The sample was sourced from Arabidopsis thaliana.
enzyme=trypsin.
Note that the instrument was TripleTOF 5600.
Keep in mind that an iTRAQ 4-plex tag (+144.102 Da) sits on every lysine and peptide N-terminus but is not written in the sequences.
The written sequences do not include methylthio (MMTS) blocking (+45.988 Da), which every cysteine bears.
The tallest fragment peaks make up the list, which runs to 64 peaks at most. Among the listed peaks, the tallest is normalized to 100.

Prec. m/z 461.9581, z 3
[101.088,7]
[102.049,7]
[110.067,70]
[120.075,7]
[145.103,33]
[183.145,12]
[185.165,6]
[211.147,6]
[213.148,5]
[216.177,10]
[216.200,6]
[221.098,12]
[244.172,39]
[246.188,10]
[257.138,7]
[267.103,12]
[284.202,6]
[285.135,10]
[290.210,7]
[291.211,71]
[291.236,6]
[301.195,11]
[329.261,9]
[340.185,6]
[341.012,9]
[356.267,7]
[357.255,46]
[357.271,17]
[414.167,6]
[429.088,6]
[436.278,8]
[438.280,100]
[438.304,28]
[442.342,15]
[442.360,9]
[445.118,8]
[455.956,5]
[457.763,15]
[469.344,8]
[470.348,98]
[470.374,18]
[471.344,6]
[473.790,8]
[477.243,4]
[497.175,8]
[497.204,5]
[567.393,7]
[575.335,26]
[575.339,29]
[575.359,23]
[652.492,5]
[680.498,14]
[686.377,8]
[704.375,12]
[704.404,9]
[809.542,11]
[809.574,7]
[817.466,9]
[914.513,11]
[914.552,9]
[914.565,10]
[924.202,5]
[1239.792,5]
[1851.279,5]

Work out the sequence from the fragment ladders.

For precursor m/z 461.9581 and charge 3+: neutral mass 1382.852 Da.

y ions: C-terminus first, starting mass water plus a proton (19.018):
y1 291.211: +272.193 = K(+144.10)
y2 438.280: +147.069 = F
y3 575.339: +137.059 = H
y4 704.375: +129.036 = E
y5 817.466: +113.091 = L/I
y6 914.513: +97.047 = P
Mass difference, last y ion to MH+: 469.35 = unidentified residues

Take a proton (1.007) as the start and read the b series from the N-terminus:
b1 244.172: +243.165 = V with the terminal +144.10
b2 357.255: +113.083 = L/I
b3 470.348: +113.093 = L/I
b4 567.393: +97.045 = P

The matching sequence is VLIPLEHFK, which has a calculated mass of 1382.853 Da. The steps do not tell L from I, so the letters chosen there are not shown by the ladders.

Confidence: very strong, 99%
Peak assignments:
y2 438.280
b3 470.348
y1 291.211
b2 357.255
b1 244.172
y3 575.339
a3 442.342
y6++ 457.763
y4 704.375
y6 914.513
a1 216.177
y5 817.466
a2 329.261
b7++ 473.790
y4-H2O 686.377
b4 567.393
int PLE 340.185
prec-H2O+++ 455.956
int PLEH 477.243